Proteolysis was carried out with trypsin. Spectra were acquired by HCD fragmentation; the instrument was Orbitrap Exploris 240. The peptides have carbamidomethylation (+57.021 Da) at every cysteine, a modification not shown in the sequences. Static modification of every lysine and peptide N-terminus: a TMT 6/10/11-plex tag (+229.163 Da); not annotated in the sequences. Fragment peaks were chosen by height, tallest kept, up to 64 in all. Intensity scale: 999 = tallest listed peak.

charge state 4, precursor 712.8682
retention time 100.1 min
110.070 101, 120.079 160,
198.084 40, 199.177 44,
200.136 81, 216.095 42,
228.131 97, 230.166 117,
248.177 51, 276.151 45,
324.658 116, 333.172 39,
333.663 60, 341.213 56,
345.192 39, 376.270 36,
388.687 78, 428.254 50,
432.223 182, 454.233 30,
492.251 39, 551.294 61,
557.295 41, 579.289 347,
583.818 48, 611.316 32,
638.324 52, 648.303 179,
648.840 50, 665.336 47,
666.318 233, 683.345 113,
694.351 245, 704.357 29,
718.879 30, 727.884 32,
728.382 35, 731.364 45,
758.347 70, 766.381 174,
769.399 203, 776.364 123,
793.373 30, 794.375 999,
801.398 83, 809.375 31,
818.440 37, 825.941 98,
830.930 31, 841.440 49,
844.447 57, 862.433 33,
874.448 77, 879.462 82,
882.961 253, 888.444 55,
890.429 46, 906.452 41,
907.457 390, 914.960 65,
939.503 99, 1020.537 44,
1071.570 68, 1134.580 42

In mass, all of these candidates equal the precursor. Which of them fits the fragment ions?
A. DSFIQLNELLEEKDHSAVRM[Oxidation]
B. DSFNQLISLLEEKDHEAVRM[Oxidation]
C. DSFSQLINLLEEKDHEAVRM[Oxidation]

C: DSFSQLINLLEEKDHEAVRM[Oxidation].

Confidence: 99%
Interpreted peaks: 492.251 y4, 758.347 y6, 801.398 y11++, 914.960 y13++, 728.382 y16+++, 345.192 b1, 432.223 b2, 579.289 b3, 666.318 b4, 794.375 b5, 907.457 b6, 1020.537 b7, 1134.580 b8, 428.254 y4-CH4SO, 557.295 y5-CH4SO, 694.351 y6-CH4SO, 809.375 y7-CH4SO, 769.399 y11-CH4SO++, 882.961 y13-CH4SO++, 906.452 y13-NH3++, 648.303 b4-H2O, 776.364 b5-H2O, 890.429 b6-NH3, 551.294 a3, 638.324 a4, 766.381 a5, 879.462 a6, 198.084 SQ-H2O internal, 200.136 IN-CO internal, 216.095 SQ internal, 228.131 IN internal, 341.213 LIN internal, 731.364 EEKD internal, 110.070 immonium H, 120.079 immonium F, 230.166 cleaved tag